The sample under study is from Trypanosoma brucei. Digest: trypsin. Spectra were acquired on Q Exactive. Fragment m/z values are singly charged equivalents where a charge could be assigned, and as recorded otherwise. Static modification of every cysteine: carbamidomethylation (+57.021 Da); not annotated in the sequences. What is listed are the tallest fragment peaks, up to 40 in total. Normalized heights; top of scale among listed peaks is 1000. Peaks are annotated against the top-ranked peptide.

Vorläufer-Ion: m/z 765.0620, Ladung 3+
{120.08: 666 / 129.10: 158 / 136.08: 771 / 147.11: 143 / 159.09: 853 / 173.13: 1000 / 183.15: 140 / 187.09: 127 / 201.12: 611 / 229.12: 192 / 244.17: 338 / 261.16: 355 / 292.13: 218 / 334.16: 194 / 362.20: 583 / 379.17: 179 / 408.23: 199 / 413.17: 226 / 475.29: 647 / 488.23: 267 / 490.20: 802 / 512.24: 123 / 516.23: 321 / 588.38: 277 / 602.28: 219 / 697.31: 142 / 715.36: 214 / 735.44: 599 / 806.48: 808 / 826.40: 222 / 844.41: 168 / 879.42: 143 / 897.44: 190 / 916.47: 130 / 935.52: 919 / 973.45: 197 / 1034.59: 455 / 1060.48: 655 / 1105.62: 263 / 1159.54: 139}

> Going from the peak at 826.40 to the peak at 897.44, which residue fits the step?
Between the peaks lies a gap of 71.04, matching alanine (A), for which the residue mass is 71.04.

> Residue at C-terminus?
K = lysine.

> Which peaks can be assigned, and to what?
147.11 (y(1) +K) | 261.16 (y(3) +GG) | 362.20 (y(4) +T) | 475.29 (y(5) +L) | 588.38 (y(6) +I) | 735.44 (y(7) +F) | 806.48 (y(8) +A) | 935.52 (y(9) +Q(deam)) | 1034.59 (y(10) +V) | 1105.62 (y(11) +A) | 201.12 (b(2) +SI) | 826.40 (b(8)) | 897.44 (b(9) +A) | 129.10 (y(1)-H2O) | 879.42 (b(9)-H2O) | 173.13 (a(2)) | 229.12 (internal-VQ(deam)) | 292.13 (internal-AYG) | 413.17 (internal-PDEA) | 512.24 (internal-PDEAV) | 120.08 (imm. F) | 136.08 (imm. Y)

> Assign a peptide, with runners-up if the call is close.
SINPDEAVAYGAAVQ(deam)AFILTGGK
How sure: almost certain, 99%
Alternative assignments: none found